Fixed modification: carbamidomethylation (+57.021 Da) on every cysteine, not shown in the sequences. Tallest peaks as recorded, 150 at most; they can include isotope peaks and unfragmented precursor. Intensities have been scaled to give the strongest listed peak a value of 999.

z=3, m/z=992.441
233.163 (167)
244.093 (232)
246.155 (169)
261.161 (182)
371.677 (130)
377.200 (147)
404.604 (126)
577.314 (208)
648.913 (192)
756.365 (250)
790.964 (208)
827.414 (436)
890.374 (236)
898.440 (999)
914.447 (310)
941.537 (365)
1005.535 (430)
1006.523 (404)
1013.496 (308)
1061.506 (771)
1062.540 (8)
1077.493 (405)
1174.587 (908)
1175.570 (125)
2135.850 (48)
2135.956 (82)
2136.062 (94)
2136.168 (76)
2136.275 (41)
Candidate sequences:
* IFGFGDGTTDM(+15.99)DGEAGDVLYASYLSMAR | probable
Theoretical neutral mass: 2974.3001 Da
Backbone bonds with an ion: 8 of 27
Species: Sordaria macrospora
Observed mass: 2974.301 Da
Order not shown by the fragments: I1-F2, G3-V18, S22-Y23, L24-S25, A27-R28
Fragment matches:
a2: 233.16
internal AGD: 244.09
y2: 246.16
b2: 261.16
y3: 377.20
y5: 577.31
y7: 827.41
y8: 898.44
y9: 1061.51
y10: 1174.59

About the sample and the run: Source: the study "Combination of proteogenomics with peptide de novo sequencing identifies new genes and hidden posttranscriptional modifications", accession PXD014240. organism=Sordaria macrospora. Conditions of this sample: strain: R19027 (wild type); genotype: wild type; genome: PRJNA391581; material: mycelium; time: 7 days; medium: BMM liquid medium; method: trypsin digestion, pH 8. The proteins were cleaved with trypsin.